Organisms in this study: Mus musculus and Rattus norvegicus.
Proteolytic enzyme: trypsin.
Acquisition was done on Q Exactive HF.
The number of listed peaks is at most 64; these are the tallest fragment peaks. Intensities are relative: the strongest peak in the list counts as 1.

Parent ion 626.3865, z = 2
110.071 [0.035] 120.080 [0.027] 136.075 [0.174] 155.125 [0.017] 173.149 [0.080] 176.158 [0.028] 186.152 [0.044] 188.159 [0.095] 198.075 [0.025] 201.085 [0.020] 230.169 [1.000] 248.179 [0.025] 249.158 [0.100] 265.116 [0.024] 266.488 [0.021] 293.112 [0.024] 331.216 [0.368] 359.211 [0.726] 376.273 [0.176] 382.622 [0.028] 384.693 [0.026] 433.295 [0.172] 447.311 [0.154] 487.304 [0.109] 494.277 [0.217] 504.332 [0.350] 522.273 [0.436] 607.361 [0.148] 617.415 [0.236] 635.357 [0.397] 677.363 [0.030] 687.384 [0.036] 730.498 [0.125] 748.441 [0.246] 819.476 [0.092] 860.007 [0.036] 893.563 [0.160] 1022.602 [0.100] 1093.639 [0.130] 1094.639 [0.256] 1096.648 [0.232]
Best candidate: [TMT6plex]-EYLIAGK[TMT6plex]
Probability correct: 0.99
Modifications: a TMT 6/10/11-plex tag on the N-terminus and a TMT 6/10/11-plex tag on K7 | Precursor mass error: -4.4 ppm | Share of listed intensity explained: 76% | Bonds covered: 6 of 6 | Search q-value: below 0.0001 | Neutral mass: 1250.758 Da | Residues the ladder does not order: none
Peak labels:
m/z 136.08: Imm-Y
m/z 230.17: tag ion
m/z 331.22: a1
m/z 359.21: b1
m/z 376.27: y1
m/z 433.30: y2
m/z 487.30: y3-NH3
m/z 494.28: a2
m/z 504.33: y3
m/z 522.27: b2
m/z 607.36: a3
m/z 617.42: y4
m/z 635.36: b3
m/z 730.50: y5
m/z 748.44: b4
m/z 819.48: b5
m/z 893.56: y6